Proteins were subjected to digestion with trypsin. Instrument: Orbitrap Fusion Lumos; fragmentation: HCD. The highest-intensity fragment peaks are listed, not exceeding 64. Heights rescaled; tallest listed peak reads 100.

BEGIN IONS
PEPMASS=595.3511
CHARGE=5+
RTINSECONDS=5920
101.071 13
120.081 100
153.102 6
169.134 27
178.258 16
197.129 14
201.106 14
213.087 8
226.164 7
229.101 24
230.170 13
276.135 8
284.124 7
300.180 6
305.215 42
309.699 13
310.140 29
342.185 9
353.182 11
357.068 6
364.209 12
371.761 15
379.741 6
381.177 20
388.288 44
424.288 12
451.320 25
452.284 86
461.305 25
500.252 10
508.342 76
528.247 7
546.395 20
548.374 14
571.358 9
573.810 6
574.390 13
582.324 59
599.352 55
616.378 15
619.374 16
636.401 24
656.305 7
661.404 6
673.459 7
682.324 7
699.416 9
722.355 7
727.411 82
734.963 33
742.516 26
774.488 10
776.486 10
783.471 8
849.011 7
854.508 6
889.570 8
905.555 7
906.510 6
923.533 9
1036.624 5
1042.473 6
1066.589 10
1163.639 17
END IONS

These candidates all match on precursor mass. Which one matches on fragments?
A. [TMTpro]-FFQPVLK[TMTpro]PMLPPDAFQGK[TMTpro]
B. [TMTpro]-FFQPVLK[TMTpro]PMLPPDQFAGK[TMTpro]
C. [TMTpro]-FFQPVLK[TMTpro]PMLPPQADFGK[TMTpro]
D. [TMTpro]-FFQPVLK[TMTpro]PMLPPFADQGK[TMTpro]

Option A, [TMTpro]-FFQPVLK[TMTpro]PMLPPDAFQGK[TMTpro].

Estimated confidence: 99%
Fragment annotation:
101.071: imm(Q)
120.081: imm(F)
169.134: int. PV-CO
197.129: int. PV
201.106: int. PM-CO
213.087: int. PD
226.164: y1++
229.101: int. PM
276.135: int. FQ
284.124: int. PDA
305.215: whole tag
310.140: int. PPD
342.185: int. PML
381.177: int. PPDA
424.288: a1+
451.320: y1+
452.284: b1+
508.342: y2+
528.247: int. PPDAF
546.395: int. LK[TMTpro]
571.358: a2+
573.810: y8-NH3++
582.324: y8++
599.352: b2+
619.374: y3-NH3+
636.401: y3+
656.305: int. PPDAFQ
661.404: int. K[TMTpro]PM
699.416: a3+
727.411: b3+
734.963: b7++
742.516: int. PVLK[TMTpro]
774.488: b8-H2O++
783.471: y4+
849.011: b9++
854.508: y5+
905.555: b10++
906.510: b5-NH3+
923.533: b5+
1036.624: b6+
1066.589: y7+
1163.639: y8+